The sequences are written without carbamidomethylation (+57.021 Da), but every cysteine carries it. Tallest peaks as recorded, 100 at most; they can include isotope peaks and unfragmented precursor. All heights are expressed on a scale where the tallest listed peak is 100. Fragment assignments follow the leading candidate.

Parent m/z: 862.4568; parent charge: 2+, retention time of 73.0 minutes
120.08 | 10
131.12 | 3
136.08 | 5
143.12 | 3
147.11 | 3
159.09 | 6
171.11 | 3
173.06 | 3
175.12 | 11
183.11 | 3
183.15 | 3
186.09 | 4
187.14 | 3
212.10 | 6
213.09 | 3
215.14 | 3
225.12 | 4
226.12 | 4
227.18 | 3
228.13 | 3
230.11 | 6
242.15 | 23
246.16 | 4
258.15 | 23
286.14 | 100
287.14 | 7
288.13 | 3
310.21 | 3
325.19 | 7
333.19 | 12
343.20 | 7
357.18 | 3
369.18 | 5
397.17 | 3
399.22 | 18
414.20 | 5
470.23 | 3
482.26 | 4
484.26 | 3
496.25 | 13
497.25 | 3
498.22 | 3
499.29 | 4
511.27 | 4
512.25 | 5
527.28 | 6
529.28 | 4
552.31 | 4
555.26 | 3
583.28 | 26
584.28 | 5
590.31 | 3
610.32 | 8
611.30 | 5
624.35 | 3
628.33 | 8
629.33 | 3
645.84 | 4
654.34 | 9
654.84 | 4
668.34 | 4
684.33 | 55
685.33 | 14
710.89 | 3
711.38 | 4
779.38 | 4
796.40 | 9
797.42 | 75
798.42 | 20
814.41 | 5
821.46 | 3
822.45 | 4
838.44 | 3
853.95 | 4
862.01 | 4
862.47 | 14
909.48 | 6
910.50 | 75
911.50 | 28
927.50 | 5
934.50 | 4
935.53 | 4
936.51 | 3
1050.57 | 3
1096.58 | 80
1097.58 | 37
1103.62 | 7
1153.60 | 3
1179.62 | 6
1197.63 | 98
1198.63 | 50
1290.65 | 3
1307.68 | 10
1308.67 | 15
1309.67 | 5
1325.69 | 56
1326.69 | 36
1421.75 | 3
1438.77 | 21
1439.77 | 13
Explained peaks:
mz,ion
136.08,Imm-Y
143.12,int. GI-CO
159.09,Imm-W
171.11,int. GI
173.06,b2+
175.12,y1+
187.14,int. LT-CO
212.10,int. QT-H2O
215.14,int. LT
227.18,int. IL
230.11,int. QT
242.15,int. LQ
246.16,y2+
258.15,a3+
286.14,b3+
287.14,b3+ iso1
288.13,int. TW
325.19,int. LQT-H2O
333.19,y3+
343.20,int. LQT
399.22,b4+
496.25,y4+
497.25,y4+ iso1
499.29,a5+
527.28,b5+
529.28,int. LQTW
583.28,y5+
584.28,y5+ iso1
590.31,y10-H2O++
610.32,b6-H2O+
611.30,b6-NH3+
628.33,b6+
629.33,b6+ iso1
654.34,y11-H2O++
654.84,y11-H2O++ iso1
684.33,y6+
685.33,y6+ iso1
710.89,y12-H2O++
711.38,y12-H2O++ iso1
796.40,b7-H2O+
797.42,y7+
798.42,y7+ iso1
814.41,b7+
853.95,p-NH3++
862.47,p++
909.48,b8-H2O+
910.50,y8+
911.50,y8+ iso1
927.50,b8+
1096.58,y9+
1097.58,y9+ iso1
1179.62,y10-H2O+
1197.63,y10+
1198.63,y10+ iso1
1307.68,y11-H2O+
1308.67,y11-NH3+
1309.67,y11-NH3+ iso1
1325.69,y11+
1326.69,y11+ iso1
1421.75,y12-NH3+
1438.77,y12+
1439.77,y12+ iso1
Proposed peptide: DGILQTWLLTSYSAR
ID confidence: very strong, 99%
Precursor error: +2.9 ppm; Share of listed intensity explained: 88%; From protein: Metalloprotease PmbA (pmbA, A0A6L9JWN0); Measured neutral mass: 1722.899 Da; Order taken from the database: D1-G2

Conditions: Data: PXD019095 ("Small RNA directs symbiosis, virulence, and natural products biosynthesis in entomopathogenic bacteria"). Species sampled: Photorhabdus laumondii. The protease here was trypsin. Data acquired on Q Exactive.